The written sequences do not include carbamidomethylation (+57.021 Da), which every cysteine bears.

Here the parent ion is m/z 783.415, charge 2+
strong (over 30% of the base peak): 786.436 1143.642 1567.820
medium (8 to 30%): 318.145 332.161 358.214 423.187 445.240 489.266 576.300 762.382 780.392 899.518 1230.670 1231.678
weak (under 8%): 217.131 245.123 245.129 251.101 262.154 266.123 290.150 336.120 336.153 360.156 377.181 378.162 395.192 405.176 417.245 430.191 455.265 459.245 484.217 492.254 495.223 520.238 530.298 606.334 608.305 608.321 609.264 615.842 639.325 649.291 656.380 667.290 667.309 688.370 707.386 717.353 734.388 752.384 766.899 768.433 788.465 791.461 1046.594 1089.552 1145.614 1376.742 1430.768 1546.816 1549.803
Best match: ATYSPFLPISPSTGK (99%)
PTMs: none | Elemental formula: C73H112N16O22 | Share of listed intensity explained: 71% | Bonds covered: 7 of 14 | Protein: Lysine--tRNA ligase (lysS, B8GXH3) | Organism: Caulobacter vibrioides | Precursor neutral mass: 1564.815 Da
Identified fragments:
- 245.13: internal-PF
- 251.10: internal-YS
- 318.15: b3-H2O
- 332.16: internal-SPF
- 336.15: b3
- 358.21: internal-PFL
- 395.19: a4
- 405.18: b4-H2O
- 423.19: b4
- 455.27: internal-PFLP
- 489.27: y5
- 495.22: internal-YSPF
- 520.24: b5
- 576.30: y6
- 615.84: y12^2
- 667.31: b6
- 688.37: y13-H2O^2
- 762.38: b7-H2O
- 780.39: b7
- 786.44: y8
- 899.52: y9
- 1046.59: y10
- 1143.64: y11
- 1230.67: y12
- 1231.68: y12 iso1

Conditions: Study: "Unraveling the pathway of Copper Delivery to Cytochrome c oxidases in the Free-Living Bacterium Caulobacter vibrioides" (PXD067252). The sample derives from Caulobacter vibrioides NA1000. The sample: strain: NA1000; material: whole cells. Digested with trypsin. Measurements were performed with timsTOF Pro as the instrument.